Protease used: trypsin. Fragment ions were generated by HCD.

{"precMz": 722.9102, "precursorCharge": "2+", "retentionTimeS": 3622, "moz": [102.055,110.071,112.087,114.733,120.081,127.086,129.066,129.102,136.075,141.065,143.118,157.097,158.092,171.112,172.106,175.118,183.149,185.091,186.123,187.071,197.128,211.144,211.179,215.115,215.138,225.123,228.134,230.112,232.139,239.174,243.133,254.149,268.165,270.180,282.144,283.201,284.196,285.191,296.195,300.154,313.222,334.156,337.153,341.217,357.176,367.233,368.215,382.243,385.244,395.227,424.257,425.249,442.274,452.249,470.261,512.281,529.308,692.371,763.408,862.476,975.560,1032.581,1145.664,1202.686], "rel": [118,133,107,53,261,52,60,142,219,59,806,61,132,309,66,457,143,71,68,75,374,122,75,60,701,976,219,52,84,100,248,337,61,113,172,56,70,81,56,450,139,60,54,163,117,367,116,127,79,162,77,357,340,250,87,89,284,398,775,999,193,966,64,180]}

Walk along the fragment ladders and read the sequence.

A precursor at m/z 722.9102 with charge 2+ means a neutral mass of 1443.806 Da.

With water plus a proton (19.018) as the starting point, the y ladder from the C-terminus reads:
y1 175.118: +156.100 = R
y2 232.139: +57.021 = G
y4 442.274: +210.135 = a gap (could be L/I + P, in either order)
y5 529.308: +87.034 = S
y6 692.371: +163.063 = Y
y7 763.408: +71.037 = A
y8 862.476: +99.068 = V
y9 975.560: +113.084 = L/I
y10 1032.581: +57.021 = G
y11 1145.664: +113.083 = L/I
y12 1202.686: +57.022 = G
Remainder from the last y ion to MH+: 242.13 = a gap (could be E + L/I, or K + N, in either order)

b series, N-terminal residue first, counted from a proton (1.007):
b2 243.133: +242.126 = a gap (could be E + L/I, or K + N, in either order)
b3 300.154: +57.021 = G
b5 470.261: +170.107 = a gap (could be A + V, or G + L/I, in either order)

Partial sequence: {242.126}GLGLVAYS{210.135}GR. Any L could be I.

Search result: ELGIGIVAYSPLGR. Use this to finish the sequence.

- EL: calculated 242.127, observed 242.126
- PL: calculated 210.137, observed 210.135
Peptide mass: 1443.809 Da (calculated).

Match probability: 99%
Identified fragments: {"175.118": "y(1) +R", "232.139": "y(2) +G", "442.274": "y(4) +PL", "529.308": "y(5) +S", "692.371": "y(6) +Y", "763.408": "y(7) +A", "862.476": "y(8) +V", "975.560": "y(9) +I", "1032.581": "y(10) +G", "1145.664": "y(11) +I", "1202.686": "y(12) +G", "243.133": "b(2) +EL", "300.154": "b(3) +G", "470.261": "b(5) +IG", "158.092": "y(1)-NH3", "215.115": "y(2)-NH3", "425.249": "y(4)-NH3", "512.281": "y(5)-NH3", "225.123": "b(2)-H2O", "282.144": "b(3)-H2O", "395.227": "b(4)-H2O", "452.249": "b(5)-H2O", "102.055": "a(1)", "215.138": "a(2)", "143.118": "internal-LG-CO", "157.097": "internal-SP-CO", "171.112": "internal-LG", "183.149": "internal-PL-CO", "185.091": "internal-SP", "211.144": "internal-PL", "228.134": "internal-GIG", "268.165": "internal-PLG", "270.180": "internal-GIV", "284.196": "internal-LGI", "341.217": "internal-LGIG", "112.087": "imm. R-NH3", "136.075": "imm. Y"}